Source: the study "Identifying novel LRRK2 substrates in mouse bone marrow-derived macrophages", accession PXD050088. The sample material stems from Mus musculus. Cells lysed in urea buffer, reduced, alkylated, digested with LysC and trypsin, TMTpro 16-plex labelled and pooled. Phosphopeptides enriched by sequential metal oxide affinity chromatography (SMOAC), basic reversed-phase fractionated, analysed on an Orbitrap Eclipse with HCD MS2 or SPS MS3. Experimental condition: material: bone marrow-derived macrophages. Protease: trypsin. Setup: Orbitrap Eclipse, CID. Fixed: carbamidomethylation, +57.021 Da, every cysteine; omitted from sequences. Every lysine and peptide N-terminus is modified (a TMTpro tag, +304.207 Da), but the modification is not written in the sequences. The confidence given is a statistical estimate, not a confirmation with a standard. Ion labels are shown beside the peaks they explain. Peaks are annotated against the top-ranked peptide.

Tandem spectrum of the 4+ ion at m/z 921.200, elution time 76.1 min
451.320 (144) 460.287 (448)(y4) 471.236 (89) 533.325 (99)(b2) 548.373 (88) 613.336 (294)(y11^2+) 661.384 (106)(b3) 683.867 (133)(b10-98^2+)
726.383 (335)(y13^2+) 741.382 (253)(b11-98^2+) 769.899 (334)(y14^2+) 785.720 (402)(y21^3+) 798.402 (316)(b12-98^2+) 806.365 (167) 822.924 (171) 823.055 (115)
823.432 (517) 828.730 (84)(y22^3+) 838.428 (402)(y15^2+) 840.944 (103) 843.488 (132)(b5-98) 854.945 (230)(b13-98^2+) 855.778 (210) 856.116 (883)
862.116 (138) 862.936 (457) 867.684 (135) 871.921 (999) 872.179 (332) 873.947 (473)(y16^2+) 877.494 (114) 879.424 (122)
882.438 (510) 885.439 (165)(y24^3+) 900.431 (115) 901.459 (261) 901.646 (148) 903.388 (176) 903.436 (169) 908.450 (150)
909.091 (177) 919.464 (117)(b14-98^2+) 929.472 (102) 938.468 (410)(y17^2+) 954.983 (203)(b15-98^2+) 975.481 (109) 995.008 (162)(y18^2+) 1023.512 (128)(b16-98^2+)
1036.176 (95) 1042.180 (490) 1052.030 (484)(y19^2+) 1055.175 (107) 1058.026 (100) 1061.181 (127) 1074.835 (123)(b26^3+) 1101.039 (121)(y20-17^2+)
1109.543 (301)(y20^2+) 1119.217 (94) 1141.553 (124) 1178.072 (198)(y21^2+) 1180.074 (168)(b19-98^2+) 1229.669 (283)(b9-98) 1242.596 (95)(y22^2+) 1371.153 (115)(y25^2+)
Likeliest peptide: VEQLS[Phospho]SGLEHDNLEAHSPEQPPRATDLTAR
Probability correct: 75%
Alternative assignments: VEQLSS[Phospho]GLEHDNLEAHSPEQPPRATDLTAR [20%]
The fragments leave the site open.
Protein match: Pyridoxal-dependent decarboxylase domain-containing protein 1 (Pdxdc1, Q99K01); Location: 732-761; Taxon: Mus musculus; Observed mass: 3680.771 Da